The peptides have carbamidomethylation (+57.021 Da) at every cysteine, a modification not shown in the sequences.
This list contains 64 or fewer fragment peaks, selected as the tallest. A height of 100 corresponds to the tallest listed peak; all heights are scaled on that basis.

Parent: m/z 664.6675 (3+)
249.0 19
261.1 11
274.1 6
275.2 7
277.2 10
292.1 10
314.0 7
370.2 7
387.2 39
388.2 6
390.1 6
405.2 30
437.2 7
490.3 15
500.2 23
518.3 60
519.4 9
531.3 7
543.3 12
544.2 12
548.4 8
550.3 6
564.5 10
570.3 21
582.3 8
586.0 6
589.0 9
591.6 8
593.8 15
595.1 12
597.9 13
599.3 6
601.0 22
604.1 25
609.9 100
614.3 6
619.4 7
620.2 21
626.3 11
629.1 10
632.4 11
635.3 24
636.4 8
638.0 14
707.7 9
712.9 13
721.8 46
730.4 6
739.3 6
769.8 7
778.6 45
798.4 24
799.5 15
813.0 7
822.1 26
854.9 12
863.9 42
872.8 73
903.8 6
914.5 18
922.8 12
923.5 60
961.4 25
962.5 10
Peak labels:
| m/z | ion |
|---|---|
| 872.8 | b17²⁺ |
| 923.5 | b18²⁺ |
| 721.8 | b14²⁺ |
| 778.6 | b15²⁺ |
| 822.1 | b16²⁺ |
| 961.4 | y18²⁺ |
| 601.0 | b12²⁺ |
| 249.0 | y2 |
| 593.8 | y16³⁺ |
| 543.3 | b11²⁺ |
| 437.2 | y4 |
| 813.0 | b16-H2O²⁺ |
| 614.3 | b7-NH3 |
Likeliest peptide: AAAKSDSKLNVDQINSTTE
Match confidence: 0.99
Also possible: none close
Chemical formula: C81H138N24O34
Calculated monoisotopic mass: 1990.9807 Da
Observed mass: 1990.981 Da
Residues whose order the peaks leave open: K4-V11, Q13-I14

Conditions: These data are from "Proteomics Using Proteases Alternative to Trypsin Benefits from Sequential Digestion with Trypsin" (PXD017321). In terms of species, the sample is from Schizosaccharomyces pombe OY26. Experimental condition: strain: oy26; material: whole cell lysate; extract: in-gel digest with GluC. Proteins were subjected to digestion with Glu-C. Run on LTQ Orbitrap Elite, fragmented with CID. Fragments were measured at unit resolution, so match them within 0.5 m/z.